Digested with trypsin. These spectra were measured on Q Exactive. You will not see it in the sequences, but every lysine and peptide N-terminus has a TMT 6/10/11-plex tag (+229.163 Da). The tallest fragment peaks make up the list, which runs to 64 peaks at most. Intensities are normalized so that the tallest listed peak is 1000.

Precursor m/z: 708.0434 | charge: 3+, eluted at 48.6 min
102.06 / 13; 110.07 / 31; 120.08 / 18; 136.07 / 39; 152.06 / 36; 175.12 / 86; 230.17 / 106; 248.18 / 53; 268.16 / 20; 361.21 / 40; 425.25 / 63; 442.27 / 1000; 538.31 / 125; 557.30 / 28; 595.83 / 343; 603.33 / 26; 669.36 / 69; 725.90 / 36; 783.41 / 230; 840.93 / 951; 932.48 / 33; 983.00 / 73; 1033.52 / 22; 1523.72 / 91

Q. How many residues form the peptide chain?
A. Number of residues: 14.

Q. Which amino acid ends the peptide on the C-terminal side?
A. R, arginine.

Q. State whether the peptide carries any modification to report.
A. No.

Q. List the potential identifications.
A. MLEKDDFLDDPGLR (confidence 0.99)

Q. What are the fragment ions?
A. imm(E) 102.06 | imm(F) 120.08 | y1 175.12 | cleaved tag 230.17 | internal-PGL 268.16 | b1 361.21 | y4-NH3 425.25 | y4 442.27 | b5²⁺ 538.31 | y5 557.30 | b6²⁺ 595.83 | b3 603.33 | b7²⁺ 669.36 | b8²⁺ 725.90 | b9²⁺ 783.41 | b10²⁺ 840.93 | y8 932.48

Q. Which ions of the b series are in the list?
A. b1, b3, b5, b6, b7, b8, b9 and b10.

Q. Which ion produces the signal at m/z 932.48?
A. For m/z 932.48, the assignment is y8: the last 8 residues (FLDDPGLR), charge 1+.